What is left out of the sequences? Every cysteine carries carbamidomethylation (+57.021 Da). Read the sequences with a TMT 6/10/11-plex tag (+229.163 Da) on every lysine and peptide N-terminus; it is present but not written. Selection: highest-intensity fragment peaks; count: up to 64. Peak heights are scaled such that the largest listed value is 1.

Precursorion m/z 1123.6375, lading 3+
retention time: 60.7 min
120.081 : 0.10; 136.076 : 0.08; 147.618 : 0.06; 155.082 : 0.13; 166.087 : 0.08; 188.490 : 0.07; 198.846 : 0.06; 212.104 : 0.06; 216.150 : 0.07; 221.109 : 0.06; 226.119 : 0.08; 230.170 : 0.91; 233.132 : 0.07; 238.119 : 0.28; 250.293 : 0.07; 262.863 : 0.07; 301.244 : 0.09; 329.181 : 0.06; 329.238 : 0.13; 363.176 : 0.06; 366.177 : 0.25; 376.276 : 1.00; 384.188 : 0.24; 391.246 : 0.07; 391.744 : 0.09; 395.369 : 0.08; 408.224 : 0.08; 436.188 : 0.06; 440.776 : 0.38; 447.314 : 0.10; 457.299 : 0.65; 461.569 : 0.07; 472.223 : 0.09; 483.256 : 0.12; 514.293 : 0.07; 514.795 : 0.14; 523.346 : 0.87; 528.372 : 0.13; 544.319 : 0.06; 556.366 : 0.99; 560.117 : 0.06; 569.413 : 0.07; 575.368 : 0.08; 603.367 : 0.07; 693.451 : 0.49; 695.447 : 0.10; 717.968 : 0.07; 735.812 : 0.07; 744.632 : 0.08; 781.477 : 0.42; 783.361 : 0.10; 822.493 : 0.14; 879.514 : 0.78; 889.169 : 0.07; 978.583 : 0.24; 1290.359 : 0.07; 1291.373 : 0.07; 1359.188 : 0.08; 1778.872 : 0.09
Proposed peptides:
  VQVPQVM(+15.99)LELPGTQVAGGDLLVGEGIFK: probable
PTMs: oxidation on M7
Formula: C147[13C]8H256N34[15N]2O44S
Calculated monoisotopic mass: 3367.8831 Da
Mass error: +2.2 ppm
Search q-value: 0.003
Protein match: Periaxin (Prx, O55103)
Position in protein: 1121-1148
Taxon: Mus musculus
Neutral mass: 3367.891 Da
Ion assignments:
376.28,y1
523.35,y2
693.45,y4
822.49,y5
879.51,y6
978.58,y7
329.24,b1
457.30,b2
556.37,b3
781.48,b5
301.24,a1
528.37,a3
155.08,internal-PG
226.12,internal-PQ
329.18,internal-TQV
384.19,internal-PGTQ
472.22,internal-PQVM(+15.99)
483.26,internal-PGTQV
120.08,F immonium
230.17,tag ion

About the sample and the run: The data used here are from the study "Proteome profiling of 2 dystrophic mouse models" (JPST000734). Species sampled: Mus musculus. The sample: strain: C57BL/6 background; material: tibialis anterior muscle; health: mixed: healthy and Duchenne muscular dystrophy models; time: 80 weeks of age; multiplexed genotypes: wild type, mdx, mdx52 (3 mice each); fraction: IEF fraction 30. Protease: trypsin. Instrument: Q Exactive (fragmentation by HCD).